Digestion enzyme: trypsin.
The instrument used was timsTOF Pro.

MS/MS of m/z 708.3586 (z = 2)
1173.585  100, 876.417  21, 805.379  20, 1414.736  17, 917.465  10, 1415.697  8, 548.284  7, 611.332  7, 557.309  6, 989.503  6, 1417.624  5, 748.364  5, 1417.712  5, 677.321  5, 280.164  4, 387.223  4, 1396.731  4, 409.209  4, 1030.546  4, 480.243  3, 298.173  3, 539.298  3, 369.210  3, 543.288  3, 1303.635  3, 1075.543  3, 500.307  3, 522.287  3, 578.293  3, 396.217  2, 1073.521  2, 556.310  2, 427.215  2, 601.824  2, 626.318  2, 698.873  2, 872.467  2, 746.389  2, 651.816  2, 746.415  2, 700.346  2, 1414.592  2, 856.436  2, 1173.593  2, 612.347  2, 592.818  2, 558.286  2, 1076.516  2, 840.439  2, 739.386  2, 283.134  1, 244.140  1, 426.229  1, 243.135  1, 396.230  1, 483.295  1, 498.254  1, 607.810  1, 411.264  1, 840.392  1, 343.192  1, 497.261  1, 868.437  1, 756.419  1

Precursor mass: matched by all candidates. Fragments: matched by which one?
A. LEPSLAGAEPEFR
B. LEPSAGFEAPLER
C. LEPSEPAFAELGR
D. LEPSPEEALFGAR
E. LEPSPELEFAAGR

Answer: A
For the b and y ions, the match counts are 14 for A, 7 for B, 6 for C, 6 for D and 6 for E.

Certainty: 99%
Ions assigned: {"876.417": "y8", "805.379": "y7", "548.284": "y4", "611.332": "b6", "989.503": "y9", "748.364": "y6", "677.321": "y5", "280.164": "int. PSL-18", "409.209": "b4-18", "298.173": "int. PSL", "369.210": "int. PSLA", "522.287": "b5-18", "578.293": "y11-18^2", "427.215": "b4", "651.816": "y12^2", "1173.593": "y11", "1076.516": "y10", "840.439": "a9", "739.386": "b8", "426.229": "int. PSLAG", "243.135": "b2", "868.437": "b9"}